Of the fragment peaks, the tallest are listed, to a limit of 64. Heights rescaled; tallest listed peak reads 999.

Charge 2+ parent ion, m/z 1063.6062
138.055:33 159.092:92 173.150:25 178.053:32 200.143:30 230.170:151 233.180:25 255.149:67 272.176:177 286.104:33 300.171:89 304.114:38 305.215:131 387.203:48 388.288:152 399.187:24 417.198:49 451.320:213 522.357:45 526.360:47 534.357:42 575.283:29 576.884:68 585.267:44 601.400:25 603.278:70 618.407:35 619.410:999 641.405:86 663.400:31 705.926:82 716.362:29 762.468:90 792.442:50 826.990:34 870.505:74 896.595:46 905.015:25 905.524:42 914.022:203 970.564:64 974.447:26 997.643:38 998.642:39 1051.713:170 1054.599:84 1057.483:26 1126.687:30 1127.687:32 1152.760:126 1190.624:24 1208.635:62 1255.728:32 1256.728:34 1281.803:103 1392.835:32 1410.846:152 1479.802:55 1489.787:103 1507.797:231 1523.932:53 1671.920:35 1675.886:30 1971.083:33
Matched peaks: 451.32 y1; 522.36 y2; 619.41 y3; 1051.71 y4; 1152.76 y5; 1281.80 y6; 641.41 y6^2+; 1410.85 y7; 705.93 y7^2+; 1523.93 y8; 762.47 y8^2+; 826.99 y9^2+; 870.51 y10^2+; 914.02 y11^2+; 970.56 y12^2+; 300.17 b2; 387.20 b3; 603.28 b5; 716.36 b6; 974.45 b8; 1507.80 b10; 1675.89 b12; 601.40 y3-18; 1392.84 y7-18; 905.02 y11-18^2+; 585.27 b5-18; 1057.48 b9-18; 1489.79 b10-18; 272.18 a2; 575.28 a5; 1479.80 a10; 1054.60 precursor-18^2+; 286.10 int(SSE-18); 304.11 int(SSE); 417.20 int(LSSE); 534.36 int(TK(tmtpro)); 663.40 int(ETK(tmtpro)); 792.44 int(EETK(tmtpro)); 159.09 imm. W; 305.22 cleaved tag; 905.52 y11-18^2+ 13C
Ranked matches:
  WLSSEIEETK(tmtpro)PAK(tmtpro), probability 0.99
Theoretical neutral mass: 2125.1916 Da | Intensity explained: 79% | Cleavages seen: 12 of 12 | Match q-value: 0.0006 | Protein: NADH dehydrogenase [ubiquinone] 1 alpha subcomplex subunit 9, mitochondrial (Ndufa9, Q9DC69) | Order taken from the database: none

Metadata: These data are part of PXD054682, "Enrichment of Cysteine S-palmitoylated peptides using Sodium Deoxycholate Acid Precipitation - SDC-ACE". The study's record names Acyrthosiphon pisum and Mus musculus. Sample details: material: tissue membrane protein fraction (pooled TMT mix of six tissues); tmt channels: kidney, heart, brain, liver, brown adipose tissue, white adipose tissue (2 replicates each), tissue mixture; extract: SDC-ACE enriched de-palmitoylated peptides; method: TMTpro labelling, high pH RP fractionation, Orbitrap Exploris 480, HCD; fraction: high pH fraction 04. Digestion: trypsin. The peptide ions were fragmented by HCD.